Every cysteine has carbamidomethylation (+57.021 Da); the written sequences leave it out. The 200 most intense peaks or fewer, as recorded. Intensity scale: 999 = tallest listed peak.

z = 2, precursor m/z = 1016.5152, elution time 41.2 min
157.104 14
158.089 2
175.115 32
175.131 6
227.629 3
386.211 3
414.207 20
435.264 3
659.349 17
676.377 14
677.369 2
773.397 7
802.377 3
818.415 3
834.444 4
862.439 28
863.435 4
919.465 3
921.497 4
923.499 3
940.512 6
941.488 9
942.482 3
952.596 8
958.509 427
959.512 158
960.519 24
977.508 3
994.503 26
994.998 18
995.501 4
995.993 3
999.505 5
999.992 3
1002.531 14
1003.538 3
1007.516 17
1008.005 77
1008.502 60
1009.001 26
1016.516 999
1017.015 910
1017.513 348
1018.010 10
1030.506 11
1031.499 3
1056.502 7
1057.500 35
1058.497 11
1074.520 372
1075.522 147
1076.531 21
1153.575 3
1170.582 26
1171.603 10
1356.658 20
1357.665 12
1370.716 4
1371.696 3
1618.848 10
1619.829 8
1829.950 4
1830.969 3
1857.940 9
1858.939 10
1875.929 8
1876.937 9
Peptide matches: {"RQEFTTVPDPANPGSFIR": "90%"}
Monoisotopic mass: 2031.0174 Da; Mass error: -0.8 ppm; Matched intensity: 95%; Bonds covered: 8 of 17; From protein: Outer membrane efflux protein (MXAN_4176, Q1D4S2); Organism: Myxococcus xanthus; Observed mass: 2031.016 Da
Annotated peaks: 158.09 [y1-NH3], 386.21 [a3], 414.21 [b3], 435.26 [y3], 659.35 [y6-NH3], 676.38 [y6], 773.40 [y7-NH3], 834.44 [a7], 862.44 [b7], 863.44 [b7 isotope], 940.51 [y9-H2O], 941.49 [b8-H2O], 958.51 [y9], 959.51 [y9 isotope], 960.52 [y9 2nd isotope], 1007.52 [precursor-H2O++], 1008.01 [precursor-NH3++], 1008.50 [precursor-NH3++ isotope], 1009.00 [precursor-NH3++ 2nd isotope], 1016.52 [precursor++], 1017.02 [precursor++ isotope], 1017.51 [precursor++ 2nd isotope], 1018.01 [precursor++ 3rd isotope], 1056.50 [b9-H2O], 1057.50 [b9-NH3], 1058.50 [b9-NH3 isotope], 1074.52 [b9], 1075.52 [b9 isotope], 1076.53 [b9 2nd isotope], 1153.58 [b10-H2O], 1170.58 [y11], 1356.66 [b12], 1357.67 [b12 isotope], 1370.72 [y13], 1618.85 [y15], 1857.94 [b17], 1858.94 [b17 isotope], 1875.93 [y17], 1876.94 [y17 isotope]

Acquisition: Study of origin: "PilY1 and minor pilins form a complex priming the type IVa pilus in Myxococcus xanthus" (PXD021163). The sample was sourced from Myxococcus xanthus DK 1622. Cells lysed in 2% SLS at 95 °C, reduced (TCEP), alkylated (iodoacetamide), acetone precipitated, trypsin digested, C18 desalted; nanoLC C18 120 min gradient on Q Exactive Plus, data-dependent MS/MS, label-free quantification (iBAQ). Experimental condition: strain: DK1622 derivative. Digestion was done with trypsin.